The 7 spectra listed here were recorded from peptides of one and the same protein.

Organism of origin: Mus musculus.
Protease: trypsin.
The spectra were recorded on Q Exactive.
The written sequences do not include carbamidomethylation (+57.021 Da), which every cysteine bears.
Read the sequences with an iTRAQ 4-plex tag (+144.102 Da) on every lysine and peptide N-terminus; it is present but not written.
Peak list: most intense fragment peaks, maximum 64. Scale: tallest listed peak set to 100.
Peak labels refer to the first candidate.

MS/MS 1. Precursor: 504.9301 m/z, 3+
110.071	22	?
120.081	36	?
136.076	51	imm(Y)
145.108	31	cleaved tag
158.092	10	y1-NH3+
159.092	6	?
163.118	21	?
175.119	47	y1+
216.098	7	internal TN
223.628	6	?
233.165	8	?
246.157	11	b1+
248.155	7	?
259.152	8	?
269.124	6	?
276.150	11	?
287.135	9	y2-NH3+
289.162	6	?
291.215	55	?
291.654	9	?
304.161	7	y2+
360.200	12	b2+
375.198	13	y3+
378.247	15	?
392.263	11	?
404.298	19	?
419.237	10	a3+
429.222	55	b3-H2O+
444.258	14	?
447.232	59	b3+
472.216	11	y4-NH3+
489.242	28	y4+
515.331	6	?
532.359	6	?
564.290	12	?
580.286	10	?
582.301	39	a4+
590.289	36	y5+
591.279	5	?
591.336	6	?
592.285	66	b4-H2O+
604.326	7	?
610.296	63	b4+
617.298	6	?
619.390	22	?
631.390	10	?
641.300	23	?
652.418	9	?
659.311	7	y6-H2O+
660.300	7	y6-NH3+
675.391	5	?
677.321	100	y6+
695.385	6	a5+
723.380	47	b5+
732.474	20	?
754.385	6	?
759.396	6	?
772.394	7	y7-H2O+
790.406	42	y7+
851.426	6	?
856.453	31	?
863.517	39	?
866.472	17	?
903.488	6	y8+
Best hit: TNSYLLSTNAER, probability 99%

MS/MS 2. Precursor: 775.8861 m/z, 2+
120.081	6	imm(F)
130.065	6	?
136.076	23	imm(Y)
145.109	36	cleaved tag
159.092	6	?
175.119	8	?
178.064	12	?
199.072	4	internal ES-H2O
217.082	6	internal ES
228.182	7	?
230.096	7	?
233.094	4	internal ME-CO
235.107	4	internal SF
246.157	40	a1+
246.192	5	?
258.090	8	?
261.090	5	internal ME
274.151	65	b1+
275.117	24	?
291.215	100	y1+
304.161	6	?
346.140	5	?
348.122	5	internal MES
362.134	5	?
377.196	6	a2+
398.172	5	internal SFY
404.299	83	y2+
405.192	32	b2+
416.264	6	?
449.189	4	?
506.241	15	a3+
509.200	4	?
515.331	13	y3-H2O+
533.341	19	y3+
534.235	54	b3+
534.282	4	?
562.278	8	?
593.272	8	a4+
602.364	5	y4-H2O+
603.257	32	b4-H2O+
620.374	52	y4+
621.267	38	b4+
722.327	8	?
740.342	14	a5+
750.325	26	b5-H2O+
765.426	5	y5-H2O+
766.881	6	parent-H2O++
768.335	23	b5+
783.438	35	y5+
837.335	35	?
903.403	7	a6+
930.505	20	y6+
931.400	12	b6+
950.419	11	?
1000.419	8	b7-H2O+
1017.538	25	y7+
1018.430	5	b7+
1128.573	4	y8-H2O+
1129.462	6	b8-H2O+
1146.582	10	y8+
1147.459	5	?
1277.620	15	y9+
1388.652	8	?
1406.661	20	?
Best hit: EMESFYSELK, probability 99%

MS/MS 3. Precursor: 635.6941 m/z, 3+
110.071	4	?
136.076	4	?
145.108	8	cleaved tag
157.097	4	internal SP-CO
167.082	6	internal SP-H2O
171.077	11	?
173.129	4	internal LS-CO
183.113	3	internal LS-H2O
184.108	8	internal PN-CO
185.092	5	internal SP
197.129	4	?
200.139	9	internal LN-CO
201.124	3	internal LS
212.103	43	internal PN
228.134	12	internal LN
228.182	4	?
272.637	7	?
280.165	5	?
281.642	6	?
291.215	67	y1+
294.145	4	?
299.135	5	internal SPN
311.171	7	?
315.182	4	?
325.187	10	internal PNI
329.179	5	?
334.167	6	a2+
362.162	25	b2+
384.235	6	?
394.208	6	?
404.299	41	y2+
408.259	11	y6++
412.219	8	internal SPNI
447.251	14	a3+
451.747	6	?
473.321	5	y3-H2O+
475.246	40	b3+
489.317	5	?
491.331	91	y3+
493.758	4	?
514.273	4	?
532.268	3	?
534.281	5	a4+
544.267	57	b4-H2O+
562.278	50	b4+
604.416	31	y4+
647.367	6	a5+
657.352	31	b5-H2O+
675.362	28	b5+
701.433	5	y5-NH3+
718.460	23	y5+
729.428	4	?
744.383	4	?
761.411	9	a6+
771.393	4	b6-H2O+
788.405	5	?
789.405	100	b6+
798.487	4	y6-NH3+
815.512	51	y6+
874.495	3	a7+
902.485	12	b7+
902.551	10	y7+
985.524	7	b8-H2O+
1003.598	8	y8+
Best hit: GCLSLNLTSPNISLK, probability 99%

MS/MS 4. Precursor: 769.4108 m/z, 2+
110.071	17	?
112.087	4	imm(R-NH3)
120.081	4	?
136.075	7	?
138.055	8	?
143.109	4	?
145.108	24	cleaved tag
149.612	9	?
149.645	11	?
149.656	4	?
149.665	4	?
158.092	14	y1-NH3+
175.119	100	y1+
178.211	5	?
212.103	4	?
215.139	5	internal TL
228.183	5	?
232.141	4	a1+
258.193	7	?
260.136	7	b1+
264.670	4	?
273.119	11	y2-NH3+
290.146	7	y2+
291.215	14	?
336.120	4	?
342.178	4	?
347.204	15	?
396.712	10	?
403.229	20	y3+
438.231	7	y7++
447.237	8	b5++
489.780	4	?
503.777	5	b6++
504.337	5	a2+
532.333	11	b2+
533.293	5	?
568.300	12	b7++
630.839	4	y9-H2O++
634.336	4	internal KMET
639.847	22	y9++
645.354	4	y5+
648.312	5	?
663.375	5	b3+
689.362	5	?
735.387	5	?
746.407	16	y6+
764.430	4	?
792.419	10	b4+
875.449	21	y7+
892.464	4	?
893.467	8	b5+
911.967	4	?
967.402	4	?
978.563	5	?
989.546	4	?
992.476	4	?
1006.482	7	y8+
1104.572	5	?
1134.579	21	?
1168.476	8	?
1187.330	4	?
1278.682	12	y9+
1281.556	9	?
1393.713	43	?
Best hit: DKMETLEIDR, probability 99%

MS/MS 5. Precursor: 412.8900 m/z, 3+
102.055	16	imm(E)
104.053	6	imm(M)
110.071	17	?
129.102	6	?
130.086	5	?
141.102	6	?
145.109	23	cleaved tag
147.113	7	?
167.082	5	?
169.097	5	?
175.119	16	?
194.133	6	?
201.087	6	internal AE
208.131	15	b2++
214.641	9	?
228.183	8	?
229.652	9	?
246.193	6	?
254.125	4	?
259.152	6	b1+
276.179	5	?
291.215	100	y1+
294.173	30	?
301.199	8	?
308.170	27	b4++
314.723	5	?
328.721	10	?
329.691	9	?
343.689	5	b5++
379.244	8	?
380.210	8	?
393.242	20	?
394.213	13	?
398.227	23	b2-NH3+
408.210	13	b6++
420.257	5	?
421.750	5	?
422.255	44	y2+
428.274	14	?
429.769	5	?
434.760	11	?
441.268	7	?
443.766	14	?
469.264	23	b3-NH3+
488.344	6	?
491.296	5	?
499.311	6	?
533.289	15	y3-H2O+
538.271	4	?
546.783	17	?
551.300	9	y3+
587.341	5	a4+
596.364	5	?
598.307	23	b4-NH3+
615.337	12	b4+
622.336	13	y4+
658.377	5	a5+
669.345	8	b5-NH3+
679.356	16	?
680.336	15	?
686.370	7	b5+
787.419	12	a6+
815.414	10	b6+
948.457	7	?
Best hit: NRAEAEMK, probability 99%

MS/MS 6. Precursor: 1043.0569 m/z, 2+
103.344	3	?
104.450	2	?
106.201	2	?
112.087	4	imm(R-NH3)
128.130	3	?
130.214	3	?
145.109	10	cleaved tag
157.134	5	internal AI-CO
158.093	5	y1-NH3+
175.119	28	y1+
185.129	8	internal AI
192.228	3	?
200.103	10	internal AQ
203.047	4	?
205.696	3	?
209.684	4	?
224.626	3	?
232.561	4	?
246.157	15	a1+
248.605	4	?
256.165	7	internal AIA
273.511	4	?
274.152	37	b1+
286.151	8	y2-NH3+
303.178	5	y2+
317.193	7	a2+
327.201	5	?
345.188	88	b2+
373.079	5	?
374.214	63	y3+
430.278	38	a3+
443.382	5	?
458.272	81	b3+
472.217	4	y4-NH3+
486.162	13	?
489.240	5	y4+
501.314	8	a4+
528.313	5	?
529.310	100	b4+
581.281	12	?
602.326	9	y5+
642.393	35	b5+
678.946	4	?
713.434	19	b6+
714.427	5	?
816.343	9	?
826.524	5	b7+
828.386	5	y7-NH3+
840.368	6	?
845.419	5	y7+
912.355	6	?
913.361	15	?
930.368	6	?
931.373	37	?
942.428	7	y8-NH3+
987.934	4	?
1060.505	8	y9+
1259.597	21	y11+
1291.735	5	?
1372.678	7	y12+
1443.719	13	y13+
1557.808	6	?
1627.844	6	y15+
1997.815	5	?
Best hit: EAIALAIAQTNNELDAQR, probability 99%

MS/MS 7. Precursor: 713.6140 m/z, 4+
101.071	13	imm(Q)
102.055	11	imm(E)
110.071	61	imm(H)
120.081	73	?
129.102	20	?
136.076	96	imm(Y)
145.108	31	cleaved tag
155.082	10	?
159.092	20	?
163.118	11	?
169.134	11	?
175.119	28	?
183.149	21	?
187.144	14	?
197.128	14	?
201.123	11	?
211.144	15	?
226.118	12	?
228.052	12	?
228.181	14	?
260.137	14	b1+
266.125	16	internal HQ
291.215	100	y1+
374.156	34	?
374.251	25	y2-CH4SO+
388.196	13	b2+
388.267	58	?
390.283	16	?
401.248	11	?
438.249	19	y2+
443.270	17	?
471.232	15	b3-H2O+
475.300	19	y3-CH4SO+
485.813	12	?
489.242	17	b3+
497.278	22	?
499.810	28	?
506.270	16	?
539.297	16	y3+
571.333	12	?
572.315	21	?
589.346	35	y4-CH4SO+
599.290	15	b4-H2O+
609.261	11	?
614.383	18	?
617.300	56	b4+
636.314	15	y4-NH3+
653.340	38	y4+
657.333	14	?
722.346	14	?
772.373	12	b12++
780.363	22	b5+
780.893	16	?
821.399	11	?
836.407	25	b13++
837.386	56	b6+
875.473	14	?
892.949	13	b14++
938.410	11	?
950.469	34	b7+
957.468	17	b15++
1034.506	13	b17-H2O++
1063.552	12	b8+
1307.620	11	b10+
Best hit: DQTQYGLIDEVHQLEATINTM(+15.99)K, probability 99%

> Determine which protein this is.
Tektin-2 (Tekt2, Q922G7).

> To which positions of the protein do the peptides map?
TNSYLLSTNAER (19-30), DKMETLEIDR (178-187), GCLSLNLTSPNISLK (188-202), NRAEAEMK (227-234), EAIALAIAQTNNELDAQR (241-258), EMESFYSELK (271-280), DQTQYGLIDEVHQLEATINTMK (332-353).

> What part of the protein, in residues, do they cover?
Coverage by residue: 95 of 430 (22%).